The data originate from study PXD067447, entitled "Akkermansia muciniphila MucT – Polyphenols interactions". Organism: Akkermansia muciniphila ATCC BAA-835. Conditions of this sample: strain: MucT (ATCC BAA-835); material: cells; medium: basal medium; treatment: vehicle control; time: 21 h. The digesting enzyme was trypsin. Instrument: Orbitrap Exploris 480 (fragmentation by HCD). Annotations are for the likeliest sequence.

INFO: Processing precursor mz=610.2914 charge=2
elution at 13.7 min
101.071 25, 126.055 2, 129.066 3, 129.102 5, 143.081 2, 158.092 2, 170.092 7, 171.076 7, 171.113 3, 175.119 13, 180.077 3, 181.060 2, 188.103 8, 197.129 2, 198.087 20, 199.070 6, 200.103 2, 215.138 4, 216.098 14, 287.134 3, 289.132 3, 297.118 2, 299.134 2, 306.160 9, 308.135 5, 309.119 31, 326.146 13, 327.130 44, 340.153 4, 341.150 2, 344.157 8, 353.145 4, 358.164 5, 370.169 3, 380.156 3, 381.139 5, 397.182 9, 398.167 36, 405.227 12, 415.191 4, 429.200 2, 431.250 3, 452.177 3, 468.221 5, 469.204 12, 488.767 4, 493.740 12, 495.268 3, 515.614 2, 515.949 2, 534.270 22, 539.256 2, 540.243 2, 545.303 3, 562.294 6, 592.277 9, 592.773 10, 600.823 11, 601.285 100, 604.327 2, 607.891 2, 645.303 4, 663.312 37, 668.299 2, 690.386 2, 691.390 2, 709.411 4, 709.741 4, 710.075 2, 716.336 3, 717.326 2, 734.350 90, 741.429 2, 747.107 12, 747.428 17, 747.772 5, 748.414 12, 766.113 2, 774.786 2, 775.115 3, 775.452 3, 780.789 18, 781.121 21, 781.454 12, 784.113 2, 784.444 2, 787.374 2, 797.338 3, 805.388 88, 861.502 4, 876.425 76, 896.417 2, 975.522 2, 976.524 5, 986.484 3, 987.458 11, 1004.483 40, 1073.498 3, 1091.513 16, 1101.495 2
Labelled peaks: 601.285 precursor-H2O 2+ | 734.350 y6 | 805.388 y7 | 876.425 y8 | 327.130 b3-NH3 | 1004.483 y9 | 663.312 y5 | 398.167 b4-NH3 | 101.071 a1 | 534.270 y4 | 198.087 b2-H2O | 1091.513 y10 | 216.098 b2 | 175.119 y1 | 326.146 b3-H2O | 405.227 y3 | 469.204 b5-NH3 | 493.740 y9-H2O 2+ | 987.458 y9-NH3 | 397.182 b4-H2O | 306.160 y2 | 344.157 b3 | 188.103 a2 | 199.070 b2-NH3 | 468.221 b5-H2O | 645.303 y5-H2O | 415.191 b4 | 289.132 y2-NH3 | 797.338 b8-H2O | 1073.498 y10-H2O | 287.134 internal SQA | 716.336 y6-H2O | 143.081 internal AA | 540.243 b6-NH3 | 429.200 internal AEEV | 896.417 b9-H2O | 787.374 y7-H2O | 717.326 y6-NH3 | 668.299 b7-H2O | 539.256 b6-H2O | 200.103 internal QA | 158.092 y1-NH3
Possible peptides:
1) QSQAAAEEVMR | 99%
PTMs: none
Molecular formula: C48H82N16O19S
Calculated monoisotopic mass: 1218.5663 Da
Precursor error: +1.6 ppm
Explained intensity: 72%
Bond coverage: 10 of 10
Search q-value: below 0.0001
Residues the ladder does not order: none
Apparently also in the isolation window: ELDLGKTANTR, 2+, precursor 609.33. Ions: 358.164 b3 | 562.294 y5 | 690.386 y6 | 975.522 y9